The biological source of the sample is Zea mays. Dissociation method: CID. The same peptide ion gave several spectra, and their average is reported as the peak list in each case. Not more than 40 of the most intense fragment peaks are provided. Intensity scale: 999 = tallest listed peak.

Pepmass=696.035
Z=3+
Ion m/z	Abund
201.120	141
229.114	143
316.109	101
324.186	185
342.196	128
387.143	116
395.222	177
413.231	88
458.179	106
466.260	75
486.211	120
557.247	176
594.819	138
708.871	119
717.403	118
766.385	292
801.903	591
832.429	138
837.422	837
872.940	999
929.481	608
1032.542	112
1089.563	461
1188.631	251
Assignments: 201.120 -> a2, 229.114 -> b2, 316.109 -> int. ADE, 324.186 -> b3-H2O, 342.196 -> b3, 387.143 -> int. AADE, 395.222 -> b4-H2O, 413.231 -> b4, 466.260 -> b5-H2O, 594.819 -> y11^2+, 708.871 -> y13^2+, 717.403 -> y6, 766.385 -> y14^2+, 801.903 -> y15^2+, 832.429 -> y7, 837.422 -> y16^2+, 872.940 -> y17^2+, 929.481 -> y18^2+, 1032.542 -> y9, 1089.563 -> y10, 1188.631 -> y11
Peptide matches: {"EVIAAADEVVGSIDKEELAK": "99%"}
Explained intensity: 94%; Bonds covered: 11 of 19; Order taken from the database: E1-V2, E8-V9, S12-I13, K15-K20